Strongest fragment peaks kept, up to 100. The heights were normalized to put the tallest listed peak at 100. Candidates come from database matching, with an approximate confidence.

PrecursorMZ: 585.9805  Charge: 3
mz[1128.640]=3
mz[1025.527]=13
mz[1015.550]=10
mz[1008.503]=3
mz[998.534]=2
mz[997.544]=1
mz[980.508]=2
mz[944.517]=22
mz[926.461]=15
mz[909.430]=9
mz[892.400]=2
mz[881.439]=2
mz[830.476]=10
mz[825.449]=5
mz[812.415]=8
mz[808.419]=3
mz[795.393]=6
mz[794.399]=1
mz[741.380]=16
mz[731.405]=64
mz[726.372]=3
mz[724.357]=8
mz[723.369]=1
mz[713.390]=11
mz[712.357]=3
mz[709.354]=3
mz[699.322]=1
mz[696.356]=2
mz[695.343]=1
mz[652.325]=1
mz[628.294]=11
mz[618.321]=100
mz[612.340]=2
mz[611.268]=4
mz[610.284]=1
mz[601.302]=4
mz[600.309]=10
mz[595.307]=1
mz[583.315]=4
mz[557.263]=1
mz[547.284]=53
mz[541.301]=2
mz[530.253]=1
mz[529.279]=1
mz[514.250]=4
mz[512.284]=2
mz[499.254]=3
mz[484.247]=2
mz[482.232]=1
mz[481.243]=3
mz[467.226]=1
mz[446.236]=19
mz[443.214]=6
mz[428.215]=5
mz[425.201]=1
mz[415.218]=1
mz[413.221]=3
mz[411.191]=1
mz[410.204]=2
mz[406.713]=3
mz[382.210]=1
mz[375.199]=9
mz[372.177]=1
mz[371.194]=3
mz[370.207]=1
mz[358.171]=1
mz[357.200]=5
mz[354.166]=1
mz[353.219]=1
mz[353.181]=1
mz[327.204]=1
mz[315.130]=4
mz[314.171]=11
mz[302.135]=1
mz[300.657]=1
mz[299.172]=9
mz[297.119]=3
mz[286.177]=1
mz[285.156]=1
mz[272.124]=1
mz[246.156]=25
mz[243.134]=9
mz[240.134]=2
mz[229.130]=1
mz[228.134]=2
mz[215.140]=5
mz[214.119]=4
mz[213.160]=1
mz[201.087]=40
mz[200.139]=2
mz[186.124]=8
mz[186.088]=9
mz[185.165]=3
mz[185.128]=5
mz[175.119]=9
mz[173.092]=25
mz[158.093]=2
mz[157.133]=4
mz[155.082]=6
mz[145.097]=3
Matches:
#1 AELEANLANVLATAEAR: very strong
Mods: none
Formula: C74H126N22O27
Calculated monoisotopic mass: 1754.9163 Da
Mass error: +1.9 ppm
Intensity explained: 89%
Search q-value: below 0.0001
Protein: Large ribosomal subunit protein bL9 (rplI, Q7MYU9)
Residues: 52-68
Species: Photorhabdus laumondii
Assigned peaks:
  157.133 int(LA-CO)
  158.093 y1-NH3
  173.092 a2
  175.119 y1
  185.128 int(LA)
  185.165 int(VL-CO)
  186.088 int(AN)
  186.124 int(NV-CO)
  200.139 int(NL-CO)
  201.087 b2
  213.160 int(VL)
  214.119 int(NV)
  215.140 int(EL-CO)
  228.134 int(NL)
  229.130 y2-NH3
  243.134 int(EL)
  246.156 y2
  272.124 int(AEA)
  285.156 int(ANV)
  286.177 a3
  297.119 int(EAN-H2O)
  299.172 int(ANL)
  300.657 y6-H2O²⁺
  302.135 int(TAE)
  314.171 b3
  315.130 int(EAN)
  327.204 int(NVL)
  354.166 int(ELE-H2O)
  358.171 y3-NH3
  370.207 int(ANLA)
  372.177 int(ELE)
  375.199 y3
  413.221 int(NLAN)
  415.218 a4
  425.201 b4-H2O
  428.215 int(LEAN)
  443.214 b4
  446.236 y4
  514.250 b5
  529.279 y5-H2O
  530.253 y5-NH3
  547.284 y5
  600.309 y6-H2O
  610.284 b6-H2O
  611.268 b6-NH3
  618.321 y6
  628.294 b6
  713.390 y7-H2O
  723.369 b7-H2O
  724.357 b7-NH3
  731.405 y7
  741.380 b7
  794.399 b8-H2O
  795.393 b8-NH3
  812.415 b8
  830.476 y8
  909.430 b9-NH3
  926.461 b9
  944.517 y9
  997.544 y10-H2O
  998.534 y10-NH3
  1008.503 b10-NH3
  1015.550 y10
  1025.527 b10
  1128.640 y11

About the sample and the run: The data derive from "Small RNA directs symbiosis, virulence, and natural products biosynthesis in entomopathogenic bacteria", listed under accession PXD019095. The sample under study is from Photorhabdus laumondii. Cell pellets lysed in deoxycholate buffer, reduced with TCEP, alkylated with chloroacetamide, trypsin digested, desalted on C18 spin columns; nanoLC C18 30 min gradient on Q Exactive Plus, label-free quantification. Enzyme: trypsin.